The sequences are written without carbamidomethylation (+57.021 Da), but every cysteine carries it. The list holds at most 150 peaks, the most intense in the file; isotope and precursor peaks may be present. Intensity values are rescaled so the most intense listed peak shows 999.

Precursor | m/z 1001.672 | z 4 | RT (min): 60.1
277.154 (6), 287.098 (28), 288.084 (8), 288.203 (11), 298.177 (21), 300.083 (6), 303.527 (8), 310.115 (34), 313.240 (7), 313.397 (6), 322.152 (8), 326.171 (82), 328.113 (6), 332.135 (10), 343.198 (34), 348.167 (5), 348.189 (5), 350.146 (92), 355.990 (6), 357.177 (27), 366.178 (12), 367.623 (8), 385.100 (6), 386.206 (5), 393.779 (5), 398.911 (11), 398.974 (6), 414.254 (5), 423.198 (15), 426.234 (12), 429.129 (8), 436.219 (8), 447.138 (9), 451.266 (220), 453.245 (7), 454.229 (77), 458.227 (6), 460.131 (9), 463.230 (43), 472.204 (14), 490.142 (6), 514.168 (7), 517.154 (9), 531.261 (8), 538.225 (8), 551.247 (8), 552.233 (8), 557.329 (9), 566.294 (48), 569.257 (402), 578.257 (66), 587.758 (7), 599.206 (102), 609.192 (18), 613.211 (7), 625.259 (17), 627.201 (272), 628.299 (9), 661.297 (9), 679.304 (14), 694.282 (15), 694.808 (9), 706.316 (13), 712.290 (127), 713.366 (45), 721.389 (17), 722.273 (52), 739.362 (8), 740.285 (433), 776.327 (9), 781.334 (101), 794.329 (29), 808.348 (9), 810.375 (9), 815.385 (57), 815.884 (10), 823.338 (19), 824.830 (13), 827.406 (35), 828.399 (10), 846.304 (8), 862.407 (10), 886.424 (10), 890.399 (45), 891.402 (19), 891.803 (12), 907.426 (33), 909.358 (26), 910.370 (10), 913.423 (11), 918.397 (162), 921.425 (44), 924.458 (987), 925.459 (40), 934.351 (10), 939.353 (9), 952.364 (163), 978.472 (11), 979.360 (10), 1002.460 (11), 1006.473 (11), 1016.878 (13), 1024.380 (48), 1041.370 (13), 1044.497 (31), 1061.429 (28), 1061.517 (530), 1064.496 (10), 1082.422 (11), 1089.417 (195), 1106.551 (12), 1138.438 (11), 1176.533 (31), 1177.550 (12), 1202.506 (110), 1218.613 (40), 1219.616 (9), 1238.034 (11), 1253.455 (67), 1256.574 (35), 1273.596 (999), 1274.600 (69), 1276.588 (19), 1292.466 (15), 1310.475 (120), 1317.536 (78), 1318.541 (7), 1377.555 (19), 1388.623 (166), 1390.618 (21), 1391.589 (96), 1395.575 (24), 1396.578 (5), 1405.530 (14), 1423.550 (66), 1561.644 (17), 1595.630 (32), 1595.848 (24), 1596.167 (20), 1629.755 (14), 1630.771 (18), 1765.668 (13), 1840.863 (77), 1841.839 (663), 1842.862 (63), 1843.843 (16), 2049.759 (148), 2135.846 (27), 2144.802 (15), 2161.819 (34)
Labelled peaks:
288.203 y2
451.266 y3
566.294 y4
713.366 y5
827.406 y6
924.458 y7
1061.517 y8
531.261 y8++
1176.533 y9
1273.596 y10
1388.623 y11
694.808 y11++
1629.755 y13
815.385 y13++
1841.839 y15
921.425 y15++
1006.473 y17++
490.142 b5
627.201 b6
740.285 b7
952.364 b9
1089.417 b10
1202.506 b11
1317.536 b12
824.830 b15++
939.353 b17++
2049.759 b19
810.375 y6-NH3
907.426 y7-NH3
1044.497 y8-NH3
1256.574 y10-NH3
628.299 y10-H2O++
300.083 b3-H2O
609.192 b6-H2O
722.273 b7-H2O
934.351 b9-H2O
1016.878 b19-NH3++
599.206 a6
712.290 a7
1061.429 a10
277.154 int YL
287.098 int NDG
288.084 int DGD
310.115 int GDH
326.171 int IPD
328.113 int DPD
350.146 int PDH
357.177 int DLQ
366.178 int DHI
423.198 int GDHI
447.138 int DTDD
454.229 int PDLQ
460.131 int DDDN
463.230 int DHIP
472.204 int DLQD
569.257 int PDLQD
578.257 int PDHID
679.304 int PDHIDT
815.884 y13++ 13C
925.459 y7 13C
1274.600 y10 13C
1318.541 b12 13C
1630.771 y13 13C
Leading candidate: DSDGDHIPDHIDTDDDNDGIPDLQDPDHPNFDYLR
Est. probability: 99%
Modified residues: none
Calculated monoisotopic mass: 4002.6689 Da
Matched intensity: 79%
Cleavages seen: 23 of 34
Order not shown by the fragments: D1-D5, P8-D9, T13-D15, D16-N17, P21-D22, L23-Q24, L34-R35

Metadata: Sample species: Schistosoma mansoni. Sample details: material: esophageal fragment; time: adult, 45 days after mouse infection. Proteolysis: trypsin.